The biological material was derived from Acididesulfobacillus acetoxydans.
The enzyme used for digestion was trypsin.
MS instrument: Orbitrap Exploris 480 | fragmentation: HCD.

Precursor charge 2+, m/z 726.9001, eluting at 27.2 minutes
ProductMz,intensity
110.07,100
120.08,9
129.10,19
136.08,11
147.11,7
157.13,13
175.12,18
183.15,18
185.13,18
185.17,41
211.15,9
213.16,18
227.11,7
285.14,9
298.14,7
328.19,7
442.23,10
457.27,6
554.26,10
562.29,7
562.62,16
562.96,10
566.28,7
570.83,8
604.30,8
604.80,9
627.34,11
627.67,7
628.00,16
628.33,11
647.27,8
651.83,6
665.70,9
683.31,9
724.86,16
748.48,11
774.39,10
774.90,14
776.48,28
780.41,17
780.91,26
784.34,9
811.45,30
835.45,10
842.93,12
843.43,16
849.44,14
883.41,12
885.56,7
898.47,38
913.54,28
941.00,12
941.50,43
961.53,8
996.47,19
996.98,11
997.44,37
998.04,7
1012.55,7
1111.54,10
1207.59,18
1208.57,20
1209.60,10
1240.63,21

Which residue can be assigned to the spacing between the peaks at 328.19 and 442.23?
That is a gap of 114.04, so it matches asparagine (N) (residue mass 114.04).

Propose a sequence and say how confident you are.
IVDNLSPSYAFVK
Match confidence: 90%

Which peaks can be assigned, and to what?
185.17  a2
898.47  y8
811.45  y7
1240.63  y11
129.10  y1-H2O
213.16  b2
1207.59  b11
627.34  y5
136.08  immonium Y
442.23  b4
120.08  immonium F
147.11  y1
328.19  b3
Likely interfering peptide: NPVRLPVHPEAFSDHPLWQEYSER, 4+, precursor 726.61. Ions: y1 175.12, y4 554.26, b7 776.48, b8 913.54, y7 997.44